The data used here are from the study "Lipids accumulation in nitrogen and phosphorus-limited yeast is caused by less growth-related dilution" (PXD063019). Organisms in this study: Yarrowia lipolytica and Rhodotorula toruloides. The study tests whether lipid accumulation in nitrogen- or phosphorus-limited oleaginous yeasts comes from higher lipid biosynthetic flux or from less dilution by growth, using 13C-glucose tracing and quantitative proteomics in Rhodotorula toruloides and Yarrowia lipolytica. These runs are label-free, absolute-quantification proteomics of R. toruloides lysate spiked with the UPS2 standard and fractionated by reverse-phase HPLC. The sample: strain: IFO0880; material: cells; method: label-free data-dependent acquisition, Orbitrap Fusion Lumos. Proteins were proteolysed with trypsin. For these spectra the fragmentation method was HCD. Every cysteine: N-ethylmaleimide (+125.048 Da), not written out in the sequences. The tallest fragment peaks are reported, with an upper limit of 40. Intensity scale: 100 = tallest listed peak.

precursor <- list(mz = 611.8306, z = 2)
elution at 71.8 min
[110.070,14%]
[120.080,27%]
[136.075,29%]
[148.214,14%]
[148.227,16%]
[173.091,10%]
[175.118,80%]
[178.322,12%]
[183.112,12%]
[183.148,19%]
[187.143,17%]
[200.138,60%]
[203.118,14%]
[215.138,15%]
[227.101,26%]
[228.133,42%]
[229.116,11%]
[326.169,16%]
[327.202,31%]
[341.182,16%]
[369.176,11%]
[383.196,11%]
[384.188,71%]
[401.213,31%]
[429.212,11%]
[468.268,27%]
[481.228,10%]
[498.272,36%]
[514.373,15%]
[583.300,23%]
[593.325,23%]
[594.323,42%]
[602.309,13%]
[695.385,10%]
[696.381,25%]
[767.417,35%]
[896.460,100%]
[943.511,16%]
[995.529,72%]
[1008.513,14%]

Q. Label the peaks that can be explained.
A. immonium H (110.070), y1 (175.118), a2 (200.138), b2 (228.133), b3 (327.202), y4 (468.268), y9++ (498.272), y5 (583.300), y6 (696.381), y7 (767.417), y8 (896.460), y9 (995.529)

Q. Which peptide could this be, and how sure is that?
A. NLVEALDGVHR
Confidence: almost certain, 99%

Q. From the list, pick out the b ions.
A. b2 and b3.